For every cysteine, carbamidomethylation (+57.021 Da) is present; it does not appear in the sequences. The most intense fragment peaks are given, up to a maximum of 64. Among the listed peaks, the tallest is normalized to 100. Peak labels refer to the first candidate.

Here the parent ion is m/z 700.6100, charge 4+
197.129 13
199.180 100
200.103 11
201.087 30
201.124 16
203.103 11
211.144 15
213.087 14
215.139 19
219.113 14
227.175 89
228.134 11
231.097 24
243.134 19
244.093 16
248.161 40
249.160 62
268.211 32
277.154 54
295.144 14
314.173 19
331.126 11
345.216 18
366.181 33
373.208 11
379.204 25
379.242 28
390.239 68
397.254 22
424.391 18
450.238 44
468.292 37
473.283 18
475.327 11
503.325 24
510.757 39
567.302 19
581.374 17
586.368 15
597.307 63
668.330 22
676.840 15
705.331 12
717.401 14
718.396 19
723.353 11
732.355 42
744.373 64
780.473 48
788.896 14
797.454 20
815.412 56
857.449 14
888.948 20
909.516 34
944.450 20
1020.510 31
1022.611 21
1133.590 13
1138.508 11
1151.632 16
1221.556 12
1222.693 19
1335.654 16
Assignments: {"a2": 199.180, "b2": 227.175, "y2": 248.161, "AFF internal": 366.181, "LGTT internal": 373.208, "y3": 379.204, "b3": 390.239, "y4": 450.238, "a4": 475.327, "b4": 503.325, "y5": 597.307, "y6": 744.373, "y7": 815.412, "y8": 944.450}
Sequences that fit:
* ILYLINQGEHLGTTEATEAFFAMTK isolated at M+1 - 0.85
* anything else - 0.15
Mods: none
Protein: Coatomer subunit gamma-1 (COPG1, Q9Y678)
Residues: 51-75
Precursor neutral mass: 2798.411 Da (M+1 peak)
Residues whose order the peaks leave open: I5-T17, T24-K25

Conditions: Sample: Homo sapiens. The study compares proteomes of primary endometrial stromal cells to understand the molecular changes of endometriosis. Ectopic stromal cells from endometriotic lesions, eutopic stromal cells from women with endometriosis and eutopic stromal cells from control women were cultured and quantified against a spike-in SILAC standard. Each sample was fractionated and measured in several runs. The sample: material: eutopic endometrial stromal cells; clinical group: control (no endometriosis); method: SILAC spike-in standard, Q Exactive LC-MS/MS. The peptides come from proteins digested with trypsin. Fragmentation = HCD.